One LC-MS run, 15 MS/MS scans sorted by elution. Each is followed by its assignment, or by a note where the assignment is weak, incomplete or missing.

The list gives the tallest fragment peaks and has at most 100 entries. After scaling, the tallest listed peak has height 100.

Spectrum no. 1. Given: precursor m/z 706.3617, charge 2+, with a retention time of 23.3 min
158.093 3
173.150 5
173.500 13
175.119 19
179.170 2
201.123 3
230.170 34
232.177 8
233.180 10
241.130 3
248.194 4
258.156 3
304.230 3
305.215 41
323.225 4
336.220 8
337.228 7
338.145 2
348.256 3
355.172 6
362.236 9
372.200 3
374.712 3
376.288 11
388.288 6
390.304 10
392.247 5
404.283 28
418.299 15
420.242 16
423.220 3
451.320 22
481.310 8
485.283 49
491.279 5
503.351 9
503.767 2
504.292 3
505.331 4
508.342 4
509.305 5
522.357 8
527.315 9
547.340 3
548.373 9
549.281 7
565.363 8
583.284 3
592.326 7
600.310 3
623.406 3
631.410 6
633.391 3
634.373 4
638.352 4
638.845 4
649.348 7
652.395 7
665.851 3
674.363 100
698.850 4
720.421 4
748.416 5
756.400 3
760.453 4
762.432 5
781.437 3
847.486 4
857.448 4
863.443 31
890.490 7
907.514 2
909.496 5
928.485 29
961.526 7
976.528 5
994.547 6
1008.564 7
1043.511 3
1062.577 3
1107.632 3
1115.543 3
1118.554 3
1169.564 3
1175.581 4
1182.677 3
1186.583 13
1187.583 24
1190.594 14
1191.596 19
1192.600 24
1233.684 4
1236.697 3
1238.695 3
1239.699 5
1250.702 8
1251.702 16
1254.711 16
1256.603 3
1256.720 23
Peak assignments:
ion	m/z
y1	175.12
y4	549.28
b1	420.24
b2	491.28
b3	592.33
b4	649.35
b5	748.42
b6	863.44
b7	976.53
y1-NH3	158.09
y2-CH4SO	258.16
y3-CH4SO	372.20
y4-CH4SO	485.28
y5-CH4SO	600.31
y7-CH4SO	756.40
y8-CH4SO	857.45
y9-CH4SO	928.49
a1	392.25
a5	720.42
precursor-CH4SO++	674.36
tag ion	305.22
Best match: (tmtpro)-DATGVDINM(ox)R 90%
Species: Rattus norvegicus

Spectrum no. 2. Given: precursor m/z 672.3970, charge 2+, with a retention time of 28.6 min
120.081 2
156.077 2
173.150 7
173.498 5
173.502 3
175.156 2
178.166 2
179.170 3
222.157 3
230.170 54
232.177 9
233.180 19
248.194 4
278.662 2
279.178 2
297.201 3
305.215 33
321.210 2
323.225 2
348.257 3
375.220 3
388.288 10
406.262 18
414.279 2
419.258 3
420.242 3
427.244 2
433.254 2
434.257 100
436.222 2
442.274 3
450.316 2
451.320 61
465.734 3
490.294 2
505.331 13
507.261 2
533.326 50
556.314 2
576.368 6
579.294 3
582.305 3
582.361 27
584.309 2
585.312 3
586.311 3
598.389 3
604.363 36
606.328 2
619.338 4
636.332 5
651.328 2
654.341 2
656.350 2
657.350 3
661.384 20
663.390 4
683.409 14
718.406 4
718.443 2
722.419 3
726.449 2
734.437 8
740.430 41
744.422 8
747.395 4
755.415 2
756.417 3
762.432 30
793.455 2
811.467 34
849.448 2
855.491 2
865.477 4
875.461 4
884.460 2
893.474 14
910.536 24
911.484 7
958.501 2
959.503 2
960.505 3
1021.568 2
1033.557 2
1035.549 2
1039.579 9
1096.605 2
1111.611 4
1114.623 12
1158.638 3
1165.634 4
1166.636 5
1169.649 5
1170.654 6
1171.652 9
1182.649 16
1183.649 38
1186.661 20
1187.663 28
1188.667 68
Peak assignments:
ion	m/z
y1	451.32
y2	582.36
y4	740.43
y5	811.47
y6	910.54
b1	434.26
b2	533.33
b3	604.36
b5	762.43
b6	893.47
y4-H2O	722.42
y5-H2O	793.46
b5-H2O	744.42
b6-H2O	875.46
a1	406.26
a2	505.33
a3	576.37
a5	734.44
a6	865.48
precursor-H2O++	663.39
tag ion	305.22
Best match: (tmtpro)-EVASAMK(tmtpro) 65%

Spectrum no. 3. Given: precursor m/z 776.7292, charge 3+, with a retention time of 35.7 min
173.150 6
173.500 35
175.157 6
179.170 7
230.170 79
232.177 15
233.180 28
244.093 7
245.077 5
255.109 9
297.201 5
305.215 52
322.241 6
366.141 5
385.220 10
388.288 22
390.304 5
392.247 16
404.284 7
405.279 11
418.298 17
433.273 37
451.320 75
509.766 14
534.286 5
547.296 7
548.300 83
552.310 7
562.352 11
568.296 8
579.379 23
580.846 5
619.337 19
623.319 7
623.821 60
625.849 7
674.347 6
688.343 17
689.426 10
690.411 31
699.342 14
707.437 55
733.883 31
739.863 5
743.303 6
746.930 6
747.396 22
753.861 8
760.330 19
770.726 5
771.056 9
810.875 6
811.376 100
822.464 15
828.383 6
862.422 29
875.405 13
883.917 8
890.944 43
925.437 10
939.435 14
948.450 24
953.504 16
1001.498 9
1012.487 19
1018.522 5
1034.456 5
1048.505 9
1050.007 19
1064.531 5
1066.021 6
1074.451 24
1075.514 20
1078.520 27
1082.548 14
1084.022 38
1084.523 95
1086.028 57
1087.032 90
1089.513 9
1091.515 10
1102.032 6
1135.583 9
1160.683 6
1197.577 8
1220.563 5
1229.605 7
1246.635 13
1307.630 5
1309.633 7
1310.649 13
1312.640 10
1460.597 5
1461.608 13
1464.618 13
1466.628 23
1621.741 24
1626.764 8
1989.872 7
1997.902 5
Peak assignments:
ion	m/z
y1	451.32
y2	579.38
y3	707.44
y4	822.46
y5	953.50
y6	1082.55
y7	1197.58
y8	1310.65
y9++	733.88
y12++	890.94
y13++	948.45
b1	433.27
b2	548.30
b3	619.34
b4	747.40
b5	862.42
b6	1018.52
b6++	509.77
b8	1246.64
b8++	623.82
b9++	688.34
b10++	753.86
b11	1621.74
b11++	811.38
b12++	875.41
b13++	939.44
y2-NH3	562.35
y3-H2O	689.43
y3-NH3	690.41
y6-H2O	1064.53
b6-NH3	1001.50
b8-NH3	1229.61
a1	405.28
precursor-H2O+++	770.73
precursor-NH3+++	771.06
int QD	244.09
int DE	245.08
int DRL	385.22
tag ion	305.22
Best match: (tmtpro)-QDAQDRLDEMDQQK(tmtpro) 99%
Species: Rattus norvegicus

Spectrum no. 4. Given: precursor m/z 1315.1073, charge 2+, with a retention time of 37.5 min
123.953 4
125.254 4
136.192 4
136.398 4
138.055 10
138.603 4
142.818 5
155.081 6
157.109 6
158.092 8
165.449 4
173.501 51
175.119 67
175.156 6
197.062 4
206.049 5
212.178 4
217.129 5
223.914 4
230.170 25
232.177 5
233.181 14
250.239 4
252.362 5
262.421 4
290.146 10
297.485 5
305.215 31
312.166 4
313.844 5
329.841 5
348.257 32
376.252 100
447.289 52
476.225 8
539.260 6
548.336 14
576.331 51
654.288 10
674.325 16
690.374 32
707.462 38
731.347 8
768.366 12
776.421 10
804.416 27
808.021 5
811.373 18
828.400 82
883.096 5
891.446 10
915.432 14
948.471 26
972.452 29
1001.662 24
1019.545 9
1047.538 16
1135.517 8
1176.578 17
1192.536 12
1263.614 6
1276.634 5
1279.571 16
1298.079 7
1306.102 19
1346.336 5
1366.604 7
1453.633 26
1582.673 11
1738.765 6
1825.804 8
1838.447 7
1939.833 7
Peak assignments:
ion	m/z
y1	175.12
y2	290.15
y3	476.23
y5	674.33
y6	731.35
y7	828.40
y8	915.43
y9	972.45
y10	1135.52
y11	1192.54
y12	1279.57
y13	1366.60
y14	1453.63
y15	1582.67
y17	1738.77
y18	1825.80
y19	1939.83
b1	376.25
b2	447.29
b3	576.33
b4	690.37
b5	804.42
b6	891.45
b7	948.47
b8	1047.54
b9	1176.58
b10	1263.61
y1-H2O	157.11
y1-NH3	158.09
y7-NH3	811.37
a1	348.26
a3	548.34
a5	776.42
a8	1019.55
precursor-H2O++	1306.10
int PG	155.08
int PGPTW	539.26
int PGPTWD	654.29
tag ion	305.22
Best match: (tmtpro)-AAENNSGVESSSGYGSPGPTWDR 99%
Species: Rattus norvegicus

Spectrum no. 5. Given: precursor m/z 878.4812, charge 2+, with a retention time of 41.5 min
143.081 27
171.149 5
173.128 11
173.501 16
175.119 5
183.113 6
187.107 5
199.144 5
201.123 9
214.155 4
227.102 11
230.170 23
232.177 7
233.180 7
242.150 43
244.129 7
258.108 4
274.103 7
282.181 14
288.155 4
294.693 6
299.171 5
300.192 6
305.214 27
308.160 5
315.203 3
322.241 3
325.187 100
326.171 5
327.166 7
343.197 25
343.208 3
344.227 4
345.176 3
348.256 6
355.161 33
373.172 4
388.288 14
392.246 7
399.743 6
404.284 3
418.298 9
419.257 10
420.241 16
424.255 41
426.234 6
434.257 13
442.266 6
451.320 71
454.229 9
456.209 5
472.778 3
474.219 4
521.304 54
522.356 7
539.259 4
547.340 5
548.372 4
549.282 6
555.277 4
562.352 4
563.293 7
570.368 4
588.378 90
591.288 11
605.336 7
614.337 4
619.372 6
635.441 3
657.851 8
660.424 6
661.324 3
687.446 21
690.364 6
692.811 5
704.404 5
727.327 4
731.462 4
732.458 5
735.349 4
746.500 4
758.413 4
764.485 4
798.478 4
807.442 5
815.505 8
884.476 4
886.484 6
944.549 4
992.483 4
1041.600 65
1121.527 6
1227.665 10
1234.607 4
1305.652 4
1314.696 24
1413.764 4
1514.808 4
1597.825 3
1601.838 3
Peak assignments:
ion	m/z
y1	451.32
y2	522.36
y3	635.44
y4	764.49
b1	420.24
b2	549.28
b4	735.35
b7	992.48
b8	1121.53
b9	1234.61
b10	1305.65
a1	392.25
tag ion	305.21
Best match: (tmtpro)-DEGEGTVELAK(tmtpro) 90%
Species: Rattus norvegicus

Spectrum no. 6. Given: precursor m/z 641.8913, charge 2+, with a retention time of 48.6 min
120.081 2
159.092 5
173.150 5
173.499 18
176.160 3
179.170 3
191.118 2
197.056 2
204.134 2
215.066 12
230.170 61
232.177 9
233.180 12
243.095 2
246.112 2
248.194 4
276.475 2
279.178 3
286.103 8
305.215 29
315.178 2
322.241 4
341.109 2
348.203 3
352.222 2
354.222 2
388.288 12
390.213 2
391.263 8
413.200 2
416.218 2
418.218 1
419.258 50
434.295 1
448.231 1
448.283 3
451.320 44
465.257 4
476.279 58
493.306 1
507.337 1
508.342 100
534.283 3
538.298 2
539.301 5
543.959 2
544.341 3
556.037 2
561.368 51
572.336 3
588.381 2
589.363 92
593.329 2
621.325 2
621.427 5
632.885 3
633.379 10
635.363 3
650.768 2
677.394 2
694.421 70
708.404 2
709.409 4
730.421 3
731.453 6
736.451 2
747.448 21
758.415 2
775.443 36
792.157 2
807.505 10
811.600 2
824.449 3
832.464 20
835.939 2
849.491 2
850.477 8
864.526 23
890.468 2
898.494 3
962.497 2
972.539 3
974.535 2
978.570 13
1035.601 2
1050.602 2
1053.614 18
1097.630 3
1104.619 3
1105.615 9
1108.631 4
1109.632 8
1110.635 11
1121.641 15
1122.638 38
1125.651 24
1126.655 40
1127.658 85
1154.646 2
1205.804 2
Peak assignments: none
Best match: not identified

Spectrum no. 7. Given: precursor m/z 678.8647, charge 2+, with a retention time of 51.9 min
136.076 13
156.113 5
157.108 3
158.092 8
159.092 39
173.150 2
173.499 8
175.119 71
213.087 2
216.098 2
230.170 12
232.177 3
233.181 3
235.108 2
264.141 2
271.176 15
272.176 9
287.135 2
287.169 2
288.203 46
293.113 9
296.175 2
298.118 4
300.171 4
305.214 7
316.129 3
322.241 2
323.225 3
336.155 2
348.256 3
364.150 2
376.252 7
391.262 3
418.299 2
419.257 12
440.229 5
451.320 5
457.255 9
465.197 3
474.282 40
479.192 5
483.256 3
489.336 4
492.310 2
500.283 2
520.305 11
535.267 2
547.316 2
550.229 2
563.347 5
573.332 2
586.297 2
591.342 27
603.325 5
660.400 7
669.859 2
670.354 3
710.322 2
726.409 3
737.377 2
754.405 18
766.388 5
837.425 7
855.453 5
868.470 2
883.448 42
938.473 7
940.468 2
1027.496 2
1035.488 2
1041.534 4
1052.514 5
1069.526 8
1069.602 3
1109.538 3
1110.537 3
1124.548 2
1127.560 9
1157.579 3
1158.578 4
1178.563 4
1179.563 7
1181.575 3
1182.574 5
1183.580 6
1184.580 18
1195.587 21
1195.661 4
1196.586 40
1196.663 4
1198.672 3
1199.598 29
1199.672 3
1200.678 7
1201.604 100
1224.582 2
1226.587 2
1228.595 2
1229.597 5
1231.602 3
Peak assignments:
ion	m/z
y1	175.12
y2	288.20
y3	474.28
y4	603.33
y5	766.39
y6	837.43
y7	938.47
b1	419.26
b2	520.31
b3	591.34
b4	754.41
b5	883.45
b6	1069.53
y1-H2O	157.11
y1-NH3	158.09
y2-NH3	271.18
y3-NH3	457.26
y4-NH3	586.30
b3-H2O	573.33
b4-NH3	737.38
a1	391.26
a2	492.31
a3	563.35
a4	726.41
a5	855.45
a6	1041.53
precursor-H2O++	669.86
precursor-NH3++	670.35
int AY	235.11
int WI-CO	272.18
int YE	293.11
int EW-H2O	298.12
int WI	300.17
int EW	316.13
int TAY	336.16
int AYE	364.15
int TAYE	465.20
int YEW	479.19
int AYEW	550.23
imm(Y)	136.08
imm(W)	159.09
tag ion	305.21
Best match: (tmtpro)-NTAYEWIR 99%
Species: Rattus norvegicus

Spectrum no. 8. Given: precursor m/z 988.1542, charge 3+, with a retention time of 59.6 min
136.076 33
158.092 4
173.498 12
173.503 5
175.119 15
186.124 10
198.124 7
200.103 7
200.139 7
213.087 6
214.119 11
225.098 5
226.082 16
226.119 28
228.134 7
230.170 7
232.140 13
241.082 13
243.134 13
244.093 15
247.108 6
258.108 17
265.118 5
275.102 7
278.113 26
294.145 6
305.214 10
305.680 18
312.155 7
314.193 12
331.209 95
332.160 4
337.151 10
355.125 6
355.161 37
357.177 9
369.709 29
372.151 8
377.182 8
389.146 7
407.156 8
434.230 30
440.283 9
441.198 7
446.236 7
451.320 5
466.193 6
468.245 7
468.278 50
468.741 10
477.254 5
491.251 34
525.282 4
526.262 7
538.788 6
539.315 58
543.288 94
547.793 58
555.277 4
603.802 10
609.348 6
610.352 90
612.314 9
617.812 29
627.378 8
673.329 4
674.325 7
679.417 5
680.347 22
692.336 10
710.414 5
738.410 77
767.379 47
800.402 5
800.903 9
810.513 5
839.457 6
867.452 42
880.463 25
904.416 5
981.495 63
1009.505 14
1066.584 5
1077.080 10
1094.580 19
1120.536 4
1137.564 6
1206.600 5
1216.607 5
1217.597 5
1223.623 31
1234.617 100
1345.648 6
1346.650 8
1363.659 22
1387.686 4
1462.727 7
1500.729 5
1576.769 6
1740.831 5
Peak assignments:
ion	m/z
y1	175.12
y2	232.14
y3	331.21
y4	446.24
y5	543.29
y6	680.35
y7	767.38
y8	880.46
y9	1009.51
y10	1137.56
y11	1234.62
y11++	617.81
y12	1363.66
y13	1462.73
y14	1576.77
b1	468.28
b2	539.32
b3	610.35
b4	738.41
b5	867.45
b6	981.50
b7	1094.58
b8	1223.62
b10	1500.73
y1-NH3	158.09
y5-H2O	525.28
y5-NH3	526.26
y6-NH3++	332.16
y10-NH3	1120.54
y11-H2O	1216.61
y11-NH3	1217.60
y12-H2O	1345.65
y12-H2O++	673.33
b8-NH3	1206.60
a1	440.28
a4	710.41
a5	839.46
a7	1066.58
int NV-CO	186.12
int PQ-CO	198.12
int AQ	200.10
int NL-CO	200.14
int PD	213.09
int NV	214.12
int SH	225.10
int EN-H2O	226.08
int PQ	226.12
int NL	228.13
int LE	243.13
int EN	244.09
int QE	258.11
int YN	278.11
int PDV	312.16
int EPQ-H2O	337.15
int EPQ	355.16
int ENL	357.18
int QEN	372.15
int YNV	377.18
int EYN-H2O	389.15
int EYN	407.16
int PQEI	468.25
int PQEIS	555.28
int PQEISH	692.34
imm(Y)	136.08
tag ion	305.21
y12-H2O M+1	1346.65
Best match: (tmtpro)-YAAQENLEYNVEPQEISHPDVGR 99%
Species: Rattus norvegicus

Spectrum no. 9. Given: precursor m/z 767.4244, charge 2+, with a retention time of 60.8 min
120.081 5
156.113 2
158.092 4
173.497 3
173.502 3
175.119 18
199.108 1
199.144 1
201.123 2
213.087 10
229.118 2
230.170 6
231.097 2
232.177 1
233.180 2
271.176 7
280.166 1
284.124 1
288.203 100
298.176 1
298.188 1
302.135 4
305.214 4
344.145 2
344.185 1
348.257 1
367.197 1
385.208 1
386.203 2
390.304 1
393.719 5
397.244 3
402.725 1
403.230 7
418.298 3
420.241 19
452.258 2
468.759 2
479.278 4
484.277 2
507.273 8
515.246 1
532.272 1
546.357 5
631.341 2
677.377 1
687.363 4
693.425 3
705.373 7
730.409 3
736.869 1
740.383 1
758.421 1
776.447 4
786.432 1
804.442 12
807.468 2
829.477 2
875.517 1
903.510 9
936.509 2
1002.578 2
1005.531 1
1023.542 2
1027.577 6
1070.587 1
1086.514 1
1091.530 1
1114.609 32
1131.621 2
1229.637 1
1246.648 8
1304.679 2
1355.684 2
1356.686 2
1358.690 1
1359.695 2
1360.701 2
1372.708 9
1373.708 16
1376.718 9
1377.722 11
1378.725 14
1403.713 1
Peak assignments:
ion	m/z
y1	175.12
y2	288.20
y3	403.23
y4	532.27
y5	631.34
y6	730.41
y7	829.48
y9	1027.58
y10	1114.61
b1	420.24
b2	507.27
b4	705.37
b5	804.44
b6	903.51
b7	1002.58
b8	1131.62
b9	1246.65
y1-NH3	158.09
y2-NH3	271.18
y3-NH3	386.20
y4-NH3	515.25
b4-H2O	687.36
b5-H2O	786.43
a2	479.28
a4	677.38
a5	776.45
a6	875.52
precursor-H2O++	758.42
int PT	199.11
int VV	199.14
int TV	201.12
int VE	229.12
int PTV-H2O	280.17
int PTV	298.18
int VED	344.15
int SPTV	385.21
int PTVV	397.24
tag ion	305.21
Best match: (tmtpro)-DSPTVVVEDLR 99%
Species: Rattus norvegicus

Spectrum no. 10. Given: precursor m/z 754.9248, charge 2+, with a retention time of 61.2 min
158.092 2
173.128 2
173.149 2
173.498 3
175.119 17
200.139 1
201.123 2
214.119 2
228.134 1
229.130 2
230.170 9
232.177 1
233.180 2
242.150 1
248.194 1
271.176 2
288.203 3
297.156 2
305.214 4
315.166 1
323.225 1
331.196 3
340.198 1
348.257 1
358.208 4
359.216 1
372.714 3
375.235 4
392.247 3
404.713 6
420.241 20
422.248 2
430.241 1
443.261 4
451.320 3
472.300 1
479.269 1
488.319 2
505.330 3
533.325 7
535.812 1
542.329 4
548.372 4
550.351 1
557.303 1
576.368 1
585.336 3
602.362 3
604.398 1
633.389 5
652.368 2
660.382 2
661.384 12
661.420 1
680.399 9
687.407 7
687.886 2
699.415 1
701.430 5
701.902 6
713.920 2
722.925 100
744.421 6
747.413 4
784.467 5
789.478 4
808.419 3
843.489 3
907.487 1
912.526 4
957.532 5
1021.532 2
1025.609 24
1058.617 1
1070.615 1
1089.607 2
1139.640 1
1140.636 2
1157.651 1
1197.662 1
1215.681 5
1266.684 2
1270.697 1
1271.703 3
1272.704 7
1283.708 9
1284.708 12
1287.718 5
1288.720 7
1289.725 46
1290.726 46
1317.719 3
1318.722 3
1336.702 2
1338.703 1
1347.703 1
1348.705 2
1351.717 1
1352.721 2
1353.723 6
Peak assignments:
ion	m/z
y1	175.12
y2	288.20
y3	375.24
y4	488.32
y5	602.36
y6	701.43
y9	1089.61
b1	420.24
b2	533.33
b3	661.38
b4	808.42
b5	907.49
b6	1021.53
y1-NH3	158.09
y2-NH3	271.18
y3-NH3	358.21
y5-NH3	585.34
y7-CH4SO	784.47
y8-CH4SO	912.53
y9-CH4SO	1025.61
b4-CH4SO	744.42
b5-CH4SO	843.49
b6-CH4SO	957.53
b7-CH4SO	1070.62
b8-CH4SO	1157.65
a1	392.25
a2	505.33
a3	633.39
precursor-CH4SO++	722.93
tag ion	305.21
Best match: (tmtpro)-DLQM(ox)VNISLR 99%
Species: Rattus norvegicus

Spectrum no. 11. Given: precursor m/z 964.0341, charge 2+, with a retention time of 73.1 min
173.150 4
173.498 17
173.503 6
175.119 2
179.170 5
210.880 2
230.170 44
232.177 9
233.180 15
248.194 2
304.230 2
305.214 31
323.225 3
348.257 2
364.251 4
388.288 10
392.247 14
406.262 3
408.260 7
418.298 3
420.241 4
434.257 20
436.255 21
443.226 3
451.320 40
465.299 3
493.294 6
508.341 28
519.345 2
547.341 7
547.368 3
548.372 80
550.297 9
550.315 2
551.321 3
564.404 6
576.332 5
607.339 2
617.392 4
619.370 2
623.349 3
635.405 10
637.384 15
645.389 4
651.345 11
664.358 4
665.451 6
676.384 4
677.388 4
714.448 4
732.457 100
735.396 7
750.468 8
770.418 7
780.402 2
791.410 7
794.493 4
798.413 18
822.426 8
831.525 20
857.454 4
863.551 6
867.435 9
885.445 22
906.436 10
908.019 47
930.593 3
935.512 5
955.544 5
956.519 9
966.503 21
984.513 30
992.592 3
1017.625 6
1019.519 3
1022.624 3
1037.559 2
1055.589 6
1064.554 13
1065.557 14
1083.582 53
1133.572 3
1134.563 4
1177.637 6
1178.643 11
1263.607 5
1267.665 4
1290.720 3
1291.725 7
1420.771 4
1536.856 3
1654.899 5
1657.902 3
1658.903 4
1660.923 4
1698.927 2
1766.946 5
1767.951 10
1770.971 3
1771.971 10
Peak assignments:
ion	m/z
y1	451.32
y2	564.40
y3	665.45
y4	794.49
b1	434.26
b2	547.34
b3	676.38
b4	791.41
b5	906.44
b6	1019.52
b7	1133.57
a1	406.26
a2	519.35
tag ion	305.21
Best match: (tmtpro)-ELEDDLNETLK(tmtpro) 90%

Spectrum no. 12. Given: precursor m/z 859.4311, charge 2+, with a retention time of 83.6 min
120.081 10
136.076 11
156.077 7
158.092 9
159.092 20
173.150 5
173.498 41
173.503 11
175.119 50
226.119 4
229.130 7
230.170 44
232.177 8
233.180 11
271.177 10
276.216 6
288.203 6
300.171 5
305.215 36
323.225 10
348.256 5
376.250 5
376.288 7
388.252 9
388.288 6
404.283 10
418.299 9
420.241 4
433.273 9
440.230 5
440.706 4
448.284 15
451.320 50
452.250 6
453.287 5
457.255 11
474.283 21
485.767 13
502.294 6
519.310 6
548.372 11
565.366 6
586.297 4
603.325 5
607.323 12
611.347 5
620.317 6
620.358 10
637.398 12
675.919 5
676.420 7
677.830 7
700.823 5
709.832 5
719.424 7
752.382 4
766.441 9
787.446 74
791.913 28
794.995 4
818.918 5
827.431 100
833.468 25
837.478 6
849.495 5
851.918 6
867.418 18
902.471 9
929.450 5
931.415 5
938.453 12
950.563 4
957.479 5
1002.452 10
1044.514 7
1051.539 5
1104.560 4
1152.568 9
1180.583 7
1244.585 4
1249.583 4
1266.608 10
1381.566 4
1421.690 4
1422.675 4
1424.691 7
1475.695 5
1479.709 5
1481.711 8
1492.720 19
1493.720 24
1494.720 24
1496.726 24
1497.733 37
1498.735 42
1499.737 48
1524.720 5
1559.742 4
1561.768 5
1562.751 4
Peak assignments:
ion	m/z
y1	175.12
y2	288.20
y3	474.28
y4	603.33
y6	787.45
y7	902.47
y9	1152.57
y10	1266.61
b1	452.25
b5	931.42
b6	1002.45
b8	1244.59
y1-NH3	158.09
y2-NH3	271.18
y3-NH3	457.26
y4-NH3	586.30
y10-NH3	1249.58
b2-CH4SO	502.29
b5-CH4SO	867.42
b6-CH4SO	938.45
b7-CH4SO	1051.54
b8-CH4SO	1180.58
precursor-CH4SO++	827.43
imm(Y)	136.08
imm(W)	159.09
tag ion	305.22
Best match: (tmtpro)-M(ox)NYSDAIEWLR 99%

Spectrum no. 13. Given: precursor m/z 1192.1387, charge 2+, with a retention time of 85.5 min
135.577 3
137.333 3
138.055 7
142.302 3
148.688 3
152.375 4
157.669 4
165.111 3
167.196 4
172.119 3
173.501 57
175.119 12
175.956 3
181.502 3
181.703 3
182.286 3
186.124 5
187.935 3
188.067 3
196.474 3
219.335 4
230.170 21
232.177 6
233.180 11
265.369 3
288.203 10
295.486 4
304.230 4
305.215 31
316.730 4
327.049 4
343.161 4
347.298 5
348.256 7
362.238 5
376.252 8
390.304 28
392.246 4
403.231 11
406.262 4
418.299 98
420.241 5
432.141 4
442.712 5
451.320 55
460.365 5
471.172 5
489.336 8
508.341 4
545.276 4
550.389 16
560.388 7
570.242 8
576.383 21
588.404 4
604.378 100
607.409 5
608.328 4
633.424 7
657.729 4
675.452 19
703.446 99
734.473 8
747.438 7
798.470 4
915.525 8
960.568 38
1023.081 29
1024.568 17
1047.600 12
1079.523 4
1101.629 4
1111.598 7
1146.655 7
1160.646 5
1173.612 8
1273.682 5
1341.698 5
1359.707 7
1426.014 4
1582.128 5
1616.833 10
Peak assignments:
ion	m/z
y1	451.32
y2	550.39
y4	798.47
y6	1024.57
y7	1111.60
b1	418.30
b2	604.38
b3	703.45
b5	915.53
b7	1173.61
b9	1359.71
y3-CH4SO	633.42
y4-CH4SO	734.47
y6-CH4SO	960.57
y7-CH4SO	1047.60
y12-CH4SO	1616.83
b9-H2O	1341.70
a1	390.30
a2	576.38
a3	675.45
int PDEE	471.17
int PDEEV	570.24
tag ion	305.22
Best match: (tmtpro)-LWVPDEEVSPETM(ox)VK(tmtpro) 95%

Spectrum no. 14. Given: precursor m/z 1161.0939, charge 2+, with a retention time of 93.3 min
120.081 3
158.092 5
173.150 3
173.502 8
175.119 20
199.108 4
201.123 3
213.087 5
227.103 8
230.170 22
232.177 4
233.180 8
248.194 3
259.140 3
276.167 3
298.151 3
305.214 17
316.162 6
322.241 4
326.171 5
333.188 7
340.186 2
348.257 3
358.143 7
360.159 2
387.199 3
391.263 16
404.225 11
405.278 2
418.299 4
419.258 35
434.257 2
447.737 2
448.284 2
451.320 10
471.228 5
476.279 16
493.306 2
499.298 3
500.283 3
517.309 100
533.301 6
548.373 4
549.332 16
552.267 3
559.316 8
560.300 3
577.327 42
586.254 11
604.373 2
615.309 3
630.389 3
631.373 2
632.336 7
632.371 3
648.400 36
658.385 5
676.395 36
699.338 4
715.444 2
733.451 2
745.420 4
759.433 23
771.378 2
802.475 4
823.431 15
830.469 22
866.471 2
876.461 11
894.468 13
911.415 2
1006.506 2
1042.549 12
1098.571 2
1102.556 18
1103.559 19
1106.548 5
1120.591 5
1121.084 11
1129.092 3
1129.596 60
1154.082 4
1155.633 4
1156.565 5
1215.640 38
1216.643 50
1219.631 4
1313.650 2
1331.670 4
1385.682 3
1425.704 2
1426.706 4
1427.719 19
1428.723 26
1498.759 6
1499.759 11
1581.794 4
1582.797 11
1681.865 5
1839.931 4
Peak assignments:
ion	m/z
y1	175.12
y2	276.17
y3	333.19
y4	404.23
y5	517.31
y6	632.34
y7	745.42
y8	876.46
y10	1102.56
y11	1215.64
y13	1427.72
y14	1498.76
b1	419.26
b2	476.28
b3	577.33
b4	676.40
b5	823.43
b6	894.47
b8	1106.55
b9	1219.63
y1-NH3	158.09
y2-NH3	259.14
y3-NH3	316.16
y4-NH3	387.20
y5-H2O	499.30
y5-NH3	500.28
y6-NH3	615.31
y12-NH3	1313.65
y15-CH4SO	1581.79
b3-H2O	559.32
b3-NH3	560.30
b4-H2O	658.39
b5-CH4SO	759.43
b6-CH4SO	830.47
b8-CH4SO	1042.55
b9-CH4SO	1155.63
a1	391.26
a2	448.28
a3	549.33
a4	648.40
a6	866.47
precursor-CH4SO++	1129.09
int PE-CO	199.11
int TV	201.12
int PD	213.09
int PE	227.10
int PDL	326.17
int LPE	340.19
int PEM	358.14
int MLD	360.16
int LPEM	471.23
int PDLPE	552.27
int PEMLD	586.25
int PEMLDL	699.34
tag ion	305.21
y10 M+1	1103.56
y11 M+1	1216.64
y13 M+1	1428.72
Best match: (tmtpro)-NGTVM(ox)APDLPEMLDLAGTR 99%
Species: Rattus norvegicus

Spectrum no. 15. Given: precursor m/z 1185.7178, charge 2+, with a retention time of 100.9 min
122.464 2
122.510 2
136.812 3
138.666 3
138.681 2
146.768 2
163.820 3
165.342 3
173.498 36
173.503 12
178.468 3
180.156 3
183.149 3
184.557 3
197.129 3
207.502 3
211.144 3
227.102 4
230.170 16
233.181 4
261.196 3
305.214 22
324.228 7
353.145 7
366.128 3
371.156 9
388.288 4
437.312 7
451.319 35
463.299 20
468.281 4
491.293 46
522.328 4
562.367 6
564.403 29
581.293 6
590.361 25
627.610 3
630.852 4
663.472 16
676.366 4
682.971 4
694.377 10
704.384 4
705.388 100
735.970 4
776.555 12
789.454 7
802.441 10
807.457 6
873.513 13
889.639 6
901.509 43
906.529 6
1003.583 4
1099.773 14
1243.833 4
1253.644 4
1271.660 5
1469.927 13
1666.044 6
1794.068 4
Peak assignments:
ion	m/z
y1	451.32
y2	564.40
y3	663.47
y4	776.56
y5	889.64
y7	1099.77
y9	1243.83
y11	1469.93
y13	1666.04
b1	491.29
b2	590.36
b3	705.39
b4	802.44
b5	901.51
b9	1271.66
b9-H2O	1253.64
a1	463.30
a2	562.37
a5	873.51
int PL-CO	183.15
int PV	197.13
int PL	211.14
int PE	227.10
int PLL	324.23
int PEGS	371.16
int PLLL	437.31
int PEGSPL	581.29
tag ion	305.21
Best match: (tmtpro)-WVDPVPEGSPLLLVLK(tmtpro) 99%

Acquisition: Material from Rattus norvegicus was analysed. Conditions of this sample: material: whole brain. Proteolytic enzyme: trypsin. Acquisition details: instrument Orbitrap Fusion, fragmentation HCD.